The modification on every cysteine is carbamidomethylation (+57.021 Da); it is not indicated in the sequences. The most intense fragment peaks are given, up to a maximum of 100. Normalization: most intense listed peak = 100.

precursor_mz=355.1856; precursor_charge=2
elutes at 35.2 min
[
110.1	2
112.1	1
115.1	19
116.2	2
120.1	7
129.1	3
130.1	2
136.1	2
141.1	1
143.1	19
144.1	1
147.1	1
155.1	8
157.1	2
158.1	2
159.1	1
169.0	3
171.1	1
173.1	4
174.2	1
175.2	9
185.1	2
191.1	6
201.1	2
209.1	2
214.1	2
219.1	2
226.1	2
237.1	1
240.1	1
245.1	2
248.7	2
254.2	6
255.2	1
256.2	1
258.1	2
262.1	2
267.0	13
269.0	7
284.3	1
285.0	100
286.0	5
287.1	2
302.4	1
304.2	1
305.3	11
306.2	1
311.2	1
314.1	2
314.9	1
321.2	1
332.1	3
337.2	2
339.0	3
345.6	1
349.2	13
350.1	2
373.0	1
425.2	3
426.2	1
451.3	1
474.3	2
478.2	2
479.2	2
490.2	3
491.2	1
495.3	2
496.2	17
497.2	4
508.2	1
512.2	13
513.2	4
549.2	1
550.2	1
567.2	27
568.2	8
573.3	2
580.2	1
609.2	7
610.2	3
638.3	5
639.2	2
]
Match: AAAFSSR, probability 99%
Mods: none
Chemical formula: C30H48N10O10
Precursor mass error: +1.6 ppm
Intensity explained: 35%
Measured neutral mass: 708.357 Da
Assigned peaks:
567.2 y_5
115.1 a_2
143.1 b_2
496.2 y_4
349.2 y_3
175.2 y_1
568.2 y_5 iso1
120.1 imm. F
638.3 y_6
497.2 y_4 iso1
332.1 y_3-NH3
158.1 y_1-NH3
479.2 y_4-NH3
639.2 y_6 iso1
245.1 y_2-NH3
214.1 b_3
478.2 y_4-H2O
350.1 y_3 iso1

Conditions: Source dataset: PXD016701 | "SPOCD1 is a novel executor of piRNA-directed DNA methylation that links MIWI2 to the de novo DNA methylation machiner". The sample under study is from Mus musculus. Sample details: material: foetal testis; time: embryonic day 16.5; genotype: Spocd1 HA-tagged (Spocd1HA/+); treatment: benzonase; extract: anti-HA immunoprecipitation. Protease used: trypsin. For these measurements the instrument was Orbitrap Fusion Lumos and fragmentation was done by HCD. Fragments were measured at unit resolution, so match them within 0.5 m/z.